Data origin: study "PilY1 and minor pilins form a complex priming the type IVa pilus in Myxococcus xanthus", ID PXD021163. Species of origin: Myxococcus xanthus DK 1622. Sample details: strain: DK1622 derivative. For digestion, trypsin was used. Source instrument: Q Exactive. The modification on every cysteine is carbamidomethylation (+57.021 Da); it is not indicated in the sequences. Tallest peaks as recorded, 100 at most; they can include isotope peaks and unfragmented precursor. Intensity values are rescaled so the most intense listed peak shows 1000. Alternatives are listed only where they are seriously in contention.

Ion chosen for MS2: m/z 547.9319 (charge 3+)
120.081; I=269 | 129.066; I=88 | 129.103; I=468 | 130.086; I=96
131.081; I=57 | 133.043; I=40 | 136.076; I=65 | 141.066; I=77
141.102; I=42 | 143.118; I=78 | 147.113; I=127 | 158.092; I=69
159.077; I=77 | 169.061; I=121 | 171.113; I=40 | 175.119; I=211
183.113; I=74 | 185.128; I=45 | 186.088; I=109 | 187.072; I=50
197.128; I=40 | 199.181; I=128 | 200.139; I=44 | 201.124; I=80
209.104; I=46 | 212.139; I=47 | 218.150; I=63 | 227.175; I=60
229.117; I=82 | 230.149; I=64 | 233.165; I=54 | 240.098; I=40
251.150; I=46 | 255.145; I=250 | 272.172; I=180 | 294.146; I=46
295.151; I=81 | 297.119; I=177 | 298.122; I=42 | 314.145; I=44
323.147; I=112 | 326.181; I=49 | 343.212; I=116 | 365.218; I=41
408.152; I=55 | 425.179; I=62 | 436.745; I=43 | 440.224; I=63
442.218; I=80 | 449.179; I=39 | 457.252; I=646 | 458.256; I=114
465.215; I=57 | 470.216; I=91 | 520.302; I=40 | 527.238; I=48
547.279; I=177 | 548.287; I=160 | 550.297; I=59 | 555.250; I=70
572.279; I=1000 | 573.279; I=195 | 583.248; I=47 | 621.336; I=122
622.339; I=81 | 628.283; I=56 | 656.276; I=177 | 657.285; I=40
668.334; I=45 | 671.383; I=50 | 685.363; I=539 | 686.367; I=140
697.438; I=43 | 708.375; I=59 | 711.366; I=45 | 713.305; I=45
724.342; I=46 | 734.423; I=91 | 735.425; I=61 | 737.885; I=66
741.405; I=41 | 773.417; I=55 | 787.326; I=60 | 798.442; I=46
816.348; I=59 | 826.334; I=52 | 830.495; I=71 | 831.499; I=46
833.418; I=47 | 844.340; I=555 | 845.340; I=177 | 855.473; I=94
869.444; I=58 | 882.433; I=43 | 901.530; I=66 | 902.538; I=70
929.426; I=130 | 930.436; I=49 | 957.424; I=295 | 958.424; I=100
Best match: AGGHFGEMGLIDNAPR
ID confidence: secure
Modified residues: none
Formula: C70H108N22O22S
Error: +0.6 ppm
Explained intensity: 65%
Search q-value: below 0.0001
Source protein: Protein phosphatase/cyclic nucleotide-binding domain protein (MXAN_4398, Q1D452)
Protein positions: 337-352
Protein's organism: Myxococcus xanthus
Precursor neutral mass: 1640.774 Da
Assignments: y1 at 175.119 | y2 at 272.172 | y3 at 343.212 | y4 at 457.252 | y5 at 572.279 | y6 at 685.363 | y7 at 798.442 | y8 at 855.473 | b2 at 129.066 | b3 at 186.088 | b4 at 323.147 | b5 at 470.216 | b6 at 527.238 | b7 at 656.276 | b8 at 787.326 | b9 at 844.340 | b10 at 957.424 | y2-NH3 at 255.145 | y3-NH3 at 326.181 | y4-NH3 at 440.224 | y5-NH3 at 555.250 | y6-NH3 at 668.334 | b9-H2O at 826.334 | a3 at 158.092 | a4 at 295.151 | a5 at 442.218 | a7 at 628.283 | a9 at 816.348 | a10 at 929.426 | internal-GL-CO at 143.118 | internal-GE-CO at 159.077 | internal-GE-H2O at 169.061 | internal-GL at 171.113 | internal-GE at 187.072 | internal-LI-CO at 199.181 | internal-ID-CO at 201.124 | internal-LI at 227.175 | internal-ID at 229.117 | imm F at 120.081 | y4 M+1 at 458.256 | y5 M+1 at 573.279 | b7 M+1 at 657.285 | y6 M+1 at 686.367 | b9 M+1 at 845.340 | a10 M+1 at 930.436 | b10 M+1 at 958.424